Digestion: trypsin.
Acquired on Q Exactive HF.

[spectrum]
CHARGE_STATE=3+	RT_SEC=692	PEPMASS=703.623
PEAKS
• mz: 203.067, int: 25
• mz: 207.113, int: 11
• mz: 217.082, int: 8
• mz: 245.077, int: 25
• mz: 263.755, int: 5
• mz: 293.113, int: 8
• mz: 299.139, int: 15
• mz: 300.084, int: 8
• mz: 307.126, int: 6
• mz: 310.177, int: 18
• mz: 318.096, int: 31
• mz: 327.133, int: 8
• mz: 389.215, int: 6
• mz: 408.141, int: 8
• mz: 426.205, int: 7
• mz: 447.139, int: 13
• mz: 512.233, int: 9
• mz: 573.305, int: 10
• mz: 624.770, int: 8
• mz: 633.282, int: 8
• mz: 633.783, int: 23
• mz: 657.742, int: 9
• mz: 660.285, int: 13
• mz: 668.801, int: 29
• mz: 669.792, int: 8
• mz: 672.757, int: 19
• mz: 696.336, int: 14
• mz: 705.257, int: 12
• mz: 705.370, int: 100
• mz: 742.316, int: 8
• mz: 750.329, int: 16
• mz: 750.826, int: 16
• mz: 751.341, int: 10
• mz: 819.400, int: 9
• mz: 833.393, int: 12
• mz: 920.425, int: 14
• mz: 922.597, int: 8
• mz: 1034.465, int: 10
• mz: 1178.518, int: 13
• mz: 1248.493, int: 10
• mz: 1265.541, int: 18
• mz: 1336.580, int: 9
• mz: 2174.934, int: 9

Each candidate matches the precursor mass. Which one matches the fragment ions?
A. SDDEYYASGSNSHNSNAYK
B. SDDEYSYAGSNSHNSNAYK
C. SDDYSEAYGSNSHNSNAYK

Candidate A, SDDEYYASGSNSHNSNAYK. Matching the b and y ions to the spectrum gives 14 for A, 10 for B and 8 for C.

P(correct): 99%
Interpreted peaks: 203.067 -> b2+, 217.082 -> DE-CO internal, 245.077 -> DE internal, 293.113 -> EY internal, 299.139 -> YY-CO internal, 300.084 -> b3-H2O+, 310.177 -> y2+, 318.096 -> b3+, 327.133 -> YY internal, 408.141 -> DEY internal, 447.139 -> b4+, 624.770 -> y12-NH3++, 633.282 -> y12++, 660.285 -> y13-NH3++, 668.801 -> y13++, 696.336 -> y6+, 750.329 -> y14++, 750.826 -> y14++ 13C, 833.393 -> y7+, 920.425 -> y8+, 1034.465 -> y9+, 1178.518 -> y11+, 1265.541 -> y12+, 1336.580 -> y13+